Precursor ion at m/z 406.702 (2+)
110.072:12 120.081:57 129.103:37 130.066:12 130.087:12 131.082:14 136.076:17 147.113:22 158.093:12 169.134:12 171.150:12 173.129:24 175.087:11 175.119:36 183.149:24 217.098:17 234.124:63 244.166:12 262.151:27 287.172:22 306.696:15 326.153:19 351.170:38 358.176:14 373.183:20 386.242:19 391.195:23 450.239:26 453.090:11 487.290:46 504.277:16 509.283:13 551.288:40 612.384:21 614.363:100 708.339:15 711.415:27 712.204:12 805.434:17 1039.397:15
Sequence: NFTVGM(+15.99)K
Estimated confidence: 99%
Elemental formula: C35H57N9O11S
Cleavages seen: 4 of 6
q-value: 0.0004
From protein: Glycerol-3-phosphate dehydrogenase [NAD(+)], glycosomal (GPD, P90593)
Species: Trypanosoma brucei
Order not fixed by the main ion series: N1-F2, G5-M6
Matched peaks:
120.081,immonium F
129.103,y1-H2O
130.087,y1-NH3
147.113,y1
234.124,a2
287.172,y3-CH4SO
351.170,y3
386.242,y4-CH4SO
450.239,y4
487.290,y5-CH4SO
551.288,y5

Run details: This sample is of Trypanosoma brucei origin. The sample: material: cells; time: bloodstream form. Protein cleavage by trypsin. Acquisition instrument: Q Exactive. Fragment m/z values are singly charged equivalents where a charge could be assigned, and as recorded otherwise.